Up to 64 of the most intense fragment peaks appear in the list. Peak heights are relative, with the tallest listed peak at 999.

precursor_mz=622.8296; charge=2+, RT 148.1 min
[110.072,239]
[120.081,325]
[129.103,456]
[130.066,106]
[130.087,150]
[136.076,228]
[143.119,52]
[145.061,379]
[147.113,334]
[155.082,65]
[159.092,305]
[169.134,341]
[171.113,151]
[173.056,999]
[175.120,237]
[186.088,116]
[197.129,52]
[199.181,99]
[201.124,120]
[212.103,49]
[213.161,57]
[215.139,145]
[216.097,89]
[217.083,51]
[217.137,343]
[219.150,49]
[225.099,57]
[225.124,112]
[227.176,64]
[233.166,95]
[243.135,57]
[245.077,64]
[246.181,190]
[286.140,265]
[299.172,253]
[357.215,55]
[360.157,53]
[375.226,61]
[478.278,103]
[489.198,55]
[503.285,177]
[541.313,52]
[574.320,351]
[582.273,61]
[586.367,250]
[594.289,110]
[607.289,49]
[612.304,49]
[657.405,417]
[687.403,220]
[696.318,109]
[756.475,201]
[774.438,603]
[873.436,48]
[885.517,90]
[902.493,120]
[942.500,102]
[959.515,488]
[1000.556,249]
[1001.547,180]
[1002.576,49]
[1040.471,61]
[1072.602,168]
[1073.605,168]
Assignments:
129.10,y1-H2O
130.09,y1-NH3
143.12,internal LG-CO
145.06,a1
147.11,y1
171.11,internal LG
173.06,b1
186.09,internal GQ
201.12,internal SL
216.10,internal QS
246.18,y2
286.14,b2
299.17,internal LGQ
357.22,y3-H2O
375.23,y3
503.29,y4
574.32,y5
687.40,y6
774.44,y7
902.49,y8
942.50,y9-NH3
959.52,y9
1072.60,y10
1073.61,y10 isotope
Candidate peptides:
- (+43.01)-ELGQSLAQEVK [firm]
Modifications: carbamylation on the N-terminus | Chemical formula: C52H89N15O20 | Monoisotopic mass: 1243.6408 Da | Error: +3.1 ppm | Matched intensity: 53% | Bond coverage: 10 of 10 | From protein: Alanine--tRNA ligase, mitochondrial (AARS2, Q5JTZ9) | Protein's organism: Homo sapiens | Observed mass: 1243.645 Da

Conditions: Sample organism: Homo sapiens. Sample conditions: strain: HEK293T; material: cells; method: Q Exactive, data-dependent MS/MS. Digestion protease: trypsin. The technique used to fragment the peptides was HCD.